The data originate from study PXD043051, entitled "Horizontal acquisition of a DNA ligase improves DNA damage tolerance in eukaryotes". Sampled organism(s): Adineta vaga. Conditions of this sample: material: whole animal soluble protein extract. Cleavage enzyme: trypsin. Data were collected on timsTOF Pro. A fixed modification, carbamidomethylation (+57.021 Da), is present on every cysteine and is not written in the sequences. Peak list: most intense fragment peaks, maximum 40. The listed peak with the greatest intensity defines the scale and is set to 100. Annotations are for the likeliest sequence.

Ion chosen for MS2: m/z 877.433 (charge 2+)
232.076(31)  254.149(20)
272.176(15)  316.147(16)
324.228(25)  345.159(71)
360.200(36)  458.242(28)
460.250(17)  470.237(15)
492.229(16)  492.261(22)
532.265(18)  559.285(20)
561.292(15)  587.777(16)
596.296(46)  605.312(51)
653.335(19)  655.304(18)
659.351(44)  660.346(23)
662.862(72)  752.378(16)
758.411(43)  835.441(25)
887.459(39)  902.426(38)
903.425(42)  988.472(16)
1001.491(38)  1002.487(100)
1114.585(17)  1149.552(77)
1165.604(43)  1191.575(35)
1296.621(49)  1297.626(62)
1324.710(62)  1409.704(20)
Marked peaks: b2 (232.08) | b3 (345.16) | y4 (360.20) | b4 (458.24) | b5 (605.31) | y7 (659.35) | b6 (752.38) | y8 (758.41) | y9 (887.46) | y10 (1002.49) | y11 (1149.55) | y12 (1296.62) | y12 isotope (1297.63) | y13 (1409.70)
Best hit: ACIIFFDEVDAIGGAR
How sure: 99%
Mods: only the fixed ones
Matched intensity: 48%
Bonds covered: 9 of 15
Observed mass: 1752.851 Da
Residues whose order the peaks leave open: A1-C2, D10-I12, G13-R16